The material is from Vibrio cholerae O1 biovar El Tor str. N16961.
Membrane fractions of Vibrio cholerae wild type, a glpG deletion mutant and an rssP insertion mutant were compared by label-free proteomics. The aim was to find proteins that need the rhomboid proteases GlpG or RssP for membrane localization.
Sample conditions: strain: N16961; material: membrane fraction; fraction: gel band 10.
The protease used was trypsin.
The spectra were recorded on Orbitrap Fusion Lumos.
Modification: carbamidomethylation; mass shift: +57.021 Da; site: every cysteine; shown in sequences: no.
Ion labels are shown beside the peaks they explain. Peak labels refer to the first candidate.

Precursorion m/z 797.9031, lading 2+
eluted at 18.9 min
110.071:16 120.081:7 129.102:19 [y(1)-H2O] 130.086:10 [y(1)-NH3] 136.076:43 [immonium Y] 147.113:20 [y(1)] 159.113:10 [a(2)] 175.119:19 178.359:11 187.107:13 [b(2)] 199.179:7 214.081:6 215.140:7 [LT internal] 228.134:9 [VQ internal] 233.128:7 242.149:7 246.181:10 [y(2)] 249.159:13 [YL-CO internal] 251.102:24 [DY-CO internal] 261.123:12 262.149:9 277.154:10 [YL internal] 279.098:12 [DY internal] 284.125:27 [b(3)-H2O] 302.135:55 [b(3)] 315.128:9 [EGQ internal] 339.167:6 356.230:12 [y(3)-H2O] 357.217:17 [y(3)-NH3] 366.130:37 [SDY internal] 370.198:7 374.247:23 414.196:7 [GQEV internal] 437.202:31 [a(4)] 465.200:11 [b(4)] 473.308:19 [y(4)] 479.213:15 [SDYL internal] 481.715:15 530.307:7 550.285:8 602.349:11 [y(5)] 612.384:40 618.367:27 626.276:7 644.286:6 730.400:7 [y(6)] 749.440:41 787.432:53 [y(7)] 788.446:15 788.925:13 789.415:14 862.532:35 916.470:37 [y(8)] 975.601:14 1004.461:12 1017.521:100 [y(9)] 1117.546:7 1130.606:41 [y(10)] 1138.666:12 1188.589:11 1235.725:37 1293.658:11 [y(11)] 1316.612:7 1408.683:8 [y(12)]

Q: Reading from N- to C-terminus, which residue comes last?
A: Residue: lysine (K).

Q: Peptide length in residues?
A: 14 residues in total.

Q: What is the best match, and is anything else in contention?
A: VSDYLTEGQEVQVK (confident, 99%)
Further peaks fit a co-eluting peptide: HYNPNHAQIQALTEEDIQNR [z=3] - 175.12 = y(1), 530.31 = y(4), 1004.46 = y(8), 1117.55 = y(9), 1188.59 = y(10)